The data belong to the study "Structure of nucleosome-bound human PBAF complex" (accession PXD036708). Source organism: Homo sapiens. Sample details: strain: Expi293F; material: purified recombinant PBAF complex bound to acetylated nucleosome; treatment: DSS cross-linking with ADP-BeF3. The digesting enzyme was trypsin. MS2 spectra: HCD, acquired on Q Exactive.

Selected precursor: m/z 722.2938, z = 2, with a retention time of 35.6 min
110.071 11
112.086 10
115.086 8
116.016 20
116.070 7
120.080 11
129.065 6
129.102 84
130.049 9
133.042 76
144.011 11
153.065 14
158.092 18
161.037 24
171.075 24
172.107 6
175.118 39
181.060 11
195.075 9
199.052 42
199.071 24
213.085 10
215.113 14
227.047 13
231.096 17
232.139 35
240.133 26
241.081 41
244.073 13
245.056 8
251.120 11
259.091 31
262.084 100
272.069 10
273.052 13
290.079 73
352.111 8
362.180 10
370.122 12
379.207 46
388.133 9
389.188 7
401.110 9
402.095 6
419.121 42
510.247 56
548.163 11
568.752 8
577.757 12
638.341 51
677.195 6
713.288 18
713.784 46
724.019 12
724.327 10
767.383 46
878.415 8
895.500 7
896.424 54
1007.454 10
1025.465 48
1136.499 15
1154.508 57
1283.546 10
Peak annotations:
- immonium R-NH3, 112.086
- immonium F, 120.080
- a_1, 133.042
- y_1-NH3, 158.092
- y_1, 175.118
- y_2-NH3, 215.113
- internal EE-CO, 231.096
- y_2, 232.139
- internal EE-H2O, 241.081
- internal EE, 259.091
- a_2, 262.084
- b_2-H2O, 272.069
- b_2, 290.079
- y_3-NH3, 362.180
- internal EEE-H2O, 370.122
- y_3, 379.207
- internal EEE, 388.133
- b_3-H2O, 401.110
- b_3, 419.121
- y_4, 510.247
- b_4, 548.163
- y_9-H2O++, 568.752
- y_9++, 577.757
- y_5, 638.341
- precursor-H2O++, 713.288
- precursor-NH3++, 713.784
- y_6, 767.383
- y_7-H2O, 878.415
- y_7, 896.424
- y_8-H2O, 1007.454
- y_8, 1025.465
- y_9-H2O, 1136.499
- y_9, 1154.508
- y_10, 1283.546
Rank 1: C(+57.02)EEEEEKMFGR
Reliability: firm, 99%
Mods: carbamidomethylation on C1 | Bonds covered: 10 of 10 | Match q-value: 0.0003 | Source protein: SWI/SNF-related matrix-associated actin-dependent regulator of chromatin subfamily A member 4 (SMARCA4, P51532) | Position in protein: 1359-1369 | Protein's organism: Homo sapiens | Neutral mass: 1442.573 Da | Cleavage: one end was not made by the enzyme | Order not fixed by the main ion series: none